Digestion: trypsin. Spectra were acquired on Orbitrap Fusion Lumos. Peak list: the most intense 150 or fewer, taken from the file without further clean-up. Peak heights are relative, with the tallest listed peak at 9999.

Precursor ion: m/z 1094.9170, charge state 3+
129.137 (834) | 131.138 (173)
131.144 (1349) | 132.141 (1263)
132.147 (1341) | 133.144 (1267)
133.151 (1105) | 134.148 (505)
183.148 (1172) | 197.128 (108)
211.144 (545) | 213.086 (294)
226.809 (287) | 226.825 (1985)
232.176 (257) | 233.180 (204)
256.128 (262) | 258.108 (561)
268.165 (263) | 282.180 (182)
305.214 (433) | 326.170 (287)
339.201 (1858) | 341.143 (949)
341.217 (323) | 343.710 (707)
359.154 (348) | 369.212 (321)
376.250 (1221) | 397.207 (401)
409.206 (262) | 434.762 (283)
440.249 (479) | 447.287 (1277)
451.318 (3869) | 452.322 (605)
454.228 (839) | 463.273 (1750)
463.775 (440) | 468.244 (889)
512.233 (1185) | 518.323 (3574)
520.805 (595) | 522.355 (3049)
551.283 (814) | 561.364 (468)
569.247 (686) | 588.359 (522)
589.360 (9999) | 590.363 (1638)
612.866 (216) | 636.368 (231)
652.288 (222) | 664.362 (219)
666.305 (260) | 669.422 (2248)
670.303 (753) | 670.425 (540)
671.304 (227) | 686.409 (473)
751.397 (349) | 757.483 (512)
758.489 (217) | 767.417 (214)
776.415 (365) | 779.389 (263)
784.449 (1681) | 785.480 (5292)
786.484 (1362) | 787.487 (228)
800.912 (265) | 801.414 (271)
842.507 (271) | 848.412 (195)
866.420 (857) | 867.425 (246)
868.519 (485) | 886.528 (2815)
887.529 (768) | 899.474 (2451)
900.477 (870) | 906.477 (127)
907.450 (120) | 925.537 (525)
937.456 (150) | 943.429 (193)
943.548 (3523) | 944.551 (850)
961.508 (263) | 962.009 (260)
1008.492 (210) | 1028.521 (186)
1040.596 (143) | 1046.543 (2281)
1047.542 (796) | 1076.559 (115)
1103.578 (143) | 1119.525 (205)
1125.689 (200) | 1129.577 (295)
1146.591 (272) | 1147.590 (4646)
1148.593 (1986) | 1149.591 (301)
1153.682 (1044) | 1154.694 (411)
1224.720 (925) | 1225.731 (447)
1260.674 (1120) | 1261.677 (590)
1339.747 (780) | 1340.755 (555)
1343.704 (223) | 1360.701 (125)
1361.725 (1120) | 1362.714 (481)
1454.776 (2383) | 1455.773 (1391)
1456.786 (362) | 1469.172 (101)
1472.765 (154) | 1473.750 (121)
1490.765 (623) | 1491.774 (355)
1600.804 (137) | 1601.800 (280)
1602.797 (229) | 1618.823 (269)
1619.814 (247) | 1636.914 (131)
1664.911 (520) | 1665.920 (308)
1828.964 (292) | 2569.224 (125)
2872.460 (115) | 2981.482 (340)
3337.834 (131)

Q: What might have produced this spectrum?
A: (tmtpro)-AAAAPVTGPLADDPIQETITFDDFAK(tmtpro) 0.99

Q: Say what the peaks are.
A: 129.137 reporter ion | 131.138 reporter ion | 131.144 reporter ion | 132.141 reporter ion | 132.147 reporter ion | 133.144 reporter ion | 133.151 reporter ion | 134.148 reporter ion | 183.148 internal PL-CO | 197.128 internal PV | 211.144 internal PL | 213.086 internal DP | 256.128 internal TGP | 258.108 internal QE | 268.165 internal APV | 282.180 internal PLA | 305.214 intact tag | 326.170 internal DPI | 339.201 internal PIQ | 341.143 internal QET-H2O | 359.154 internal QET | 369.212 internal APVT | 376.250 b1 | 397.207 internal PLAD | 447.287 b2 | 451.318 y1 | 452.322 y1+i | 454.228 internal DPIQ | 468.244 internal PIQE | 512.233 internal PLADD | 518.323 b3 | 522.355 y2 | 561.364 a4 | 589.360 b4 | 590.363 b4+i | 669.422 y3 | 670.425 y3+i | 686.409 b5 | 757.483 a6 | 758.489 a6+i | 767.417 y4-NH3 | 784.449 y4 | 785.480 b6 | 786.484 b6+i | 787.487 b6+2i | 800.912 y11-H2O^2 | 801.414 y11-H2O^2+i | 868.519 b7-H2O | 886.528 b7 | 887.529 b7+i | 899.474 y5 | 900.477 y5+i | 906.477 y13-NH3^2 | 925.537 b8-H2O | 943.548 b8 | 944.551 b8+i | 1040.596 b9 | 1046.543 y6 | 1047.542 y6+i | 1125.689 a10 | 1129.577 y7-H2O | 1147.590 y7 | 1148.593 y7+i | 1149.591 y7+2i | 1153.682 b10 | 1154.694 b10+i | 1224.720 b11 | 1225.731 b11+i | 1260.674 y8 | 1261.677 y8+i | 1339.747 b12 | 1340.755 b12+i | 1343.704 y9-H2O | 1361.725 y9 | 1454.776 b13 | 1455.773 b13+i | 1456.786 b13+2i | 1472.765 y10-H2O | 1490.765 y10 | 1491.774 y10+i | 1600.804 y11-H2O | 1601.800 y11-NH3 | 1602.797 y11-NH3+i | 1618.823 y11 | 1619.814 y11+i | 1636.914 a15 | 1664.911 b15 | 1665.920 b15+i | 1828.964 y13

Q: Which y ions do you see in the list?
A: y1, y2, y3, y4, y5, y6, y7, y8, y9, y10, y11 and y13.

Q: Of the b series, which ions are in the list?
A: b1, b2, b3, b4, b5, b6, b7, b8, b9, b10, b11, b12, b13 and b15.

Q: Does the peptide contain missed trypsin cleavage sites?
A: It has none.